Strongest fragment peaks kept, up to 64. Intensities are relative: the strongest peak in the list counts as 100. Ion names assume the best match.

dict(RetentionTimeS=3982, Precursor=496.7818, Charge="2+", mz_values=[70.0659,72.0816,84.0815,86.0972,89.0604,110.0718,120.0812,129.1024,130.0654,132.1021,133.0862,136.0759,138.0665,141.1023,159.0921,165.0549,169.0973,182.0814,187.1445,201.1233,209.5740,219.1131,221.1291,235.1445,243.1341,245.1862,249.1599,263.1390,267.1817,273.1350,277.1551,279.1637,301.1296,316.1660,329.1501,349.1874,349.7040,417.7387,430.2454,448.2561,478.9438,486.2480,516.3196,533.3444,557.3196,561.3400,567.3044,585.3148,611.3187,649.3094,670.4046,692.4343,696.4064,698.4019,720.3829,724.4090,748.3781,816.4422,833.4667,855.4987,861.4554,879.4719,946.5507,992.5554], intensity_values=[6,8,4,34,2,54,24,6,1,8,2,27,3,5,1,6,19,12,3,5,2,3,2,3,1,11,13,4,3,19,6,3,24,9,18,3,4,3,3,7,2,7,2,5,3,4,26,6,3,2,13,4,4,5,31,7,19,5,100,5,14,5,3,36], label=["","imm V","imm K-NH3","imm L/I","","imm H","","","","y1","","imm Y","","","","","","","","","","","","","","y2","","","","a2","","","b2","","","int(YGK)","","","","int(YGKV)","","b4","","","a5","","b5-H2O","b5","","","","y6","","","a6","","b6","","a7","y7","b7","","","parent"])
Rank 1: HYGKVYLL (confident)
Modified residues: none; Chemical formula: C49H73N11O11; Calculated mass: 991.5491 Da; Share of listed intensity explained: 66%; Bond coverage: 6 of 7; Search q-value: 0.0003; Protein match: Vacuolar protein sorting-associated protein 41 homolog (VPS41, P49754); Protein positions: 63-70; Species: Homo sapiens; Observed mass: 991.549 Da; Stretches of unproven order: G3-K4

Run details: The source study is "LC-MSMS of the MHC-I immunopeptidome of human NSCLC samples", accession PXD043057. Sample from Homo sapiens. Recorded for this sample: material: lung tumor tissue; clinical group: non-small cell lung carcinoma; extract: MHC class I immunoprecipitation (W6/32), eluted peptides. Enzyme field: none; sample not digested. The data come from orbitrap.